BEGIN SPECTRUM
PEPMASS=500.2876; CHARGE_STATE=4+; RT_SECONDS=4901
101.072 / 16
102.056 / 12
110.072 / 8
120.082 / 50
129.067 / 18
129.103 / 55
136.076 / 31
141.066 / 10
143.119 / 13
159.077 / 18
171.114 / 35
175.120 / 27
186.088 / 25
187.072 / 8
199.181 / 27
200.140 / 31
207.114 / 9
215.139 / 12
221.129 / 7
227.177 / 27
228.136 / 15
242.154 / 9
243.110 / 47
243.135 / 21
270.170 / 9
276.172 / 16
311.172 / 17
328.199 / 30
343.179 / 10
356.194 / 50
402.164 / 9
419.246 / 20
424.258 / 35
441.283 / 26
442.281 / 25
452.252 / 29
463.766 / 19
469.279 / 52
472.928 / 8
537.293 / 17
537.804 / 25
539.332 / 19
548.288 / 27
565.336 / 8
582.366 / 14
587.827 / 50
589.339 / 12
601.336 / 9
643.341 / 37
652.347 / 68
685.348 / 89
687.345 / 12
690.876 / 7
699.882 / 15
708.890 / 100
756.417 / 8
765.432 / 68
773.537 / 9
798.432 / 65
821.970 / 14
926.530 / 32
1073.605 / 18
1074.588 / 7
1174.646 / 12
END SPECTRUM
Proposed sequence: LGANILLETFKIHEMIR
Estimated confidence: near certain
Modified residues: none | Share of listed intensity explained: 78% | Protein: Fanconi anemia group I protein (FANCI, Q9NVI1) | Location: 421-437 | Neutral mass: 1997.121 Da | Stretches of unproven order: L1-G2, M15-I16
Peak identities: 101.072 int GA-CO, 102.056 immonium E, 110.072 immonium H, 120.082 immonium F, 129.067 int GA, 143.119 a2, 171.114 b2, 175.120 y1, 186.088 int AN, 199.181 int IL-CO, 200.140 int NI-CO, 215.139 int LE-CO, 227.177 int IL, 228.136 int NI, 242.154 b3, 243.110 int GAN, 243.135 int LE, 276.172 int FK, 328.199 a4, 343.179 y5^2+, 356.194 b4, 419.246 y3, 441.283 a5, 452.252 b5-NH3, 463.766 y7^2+, 469.279 b5, 472.928 y11^3+, 548.288 y4, 565.336 b6-NH3, 582.366 b6, 587.827 y9^2+, 643.341 y10-H2O^2+, 652.347 y10^2+, 685.348 y5, 699.882 y11-H2O^2+, 708.890 y11^2+, 765.432 y12^2+, 798.432 y6, 821.970 y13^2+, 926.530 y7, 1073.605 y8, 1174.646 y9

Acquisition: Source species: Homo sapiens. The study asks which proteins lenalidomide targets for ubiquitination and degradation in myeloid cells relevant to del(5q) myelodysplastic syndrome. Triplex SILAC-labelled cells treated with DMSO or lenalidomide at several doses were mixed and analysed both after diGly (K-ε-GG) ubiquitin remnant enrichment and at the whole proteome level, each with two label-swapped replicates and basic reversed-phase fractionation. Digestion was done with trypsin. Ion dissociation was performed by HCD.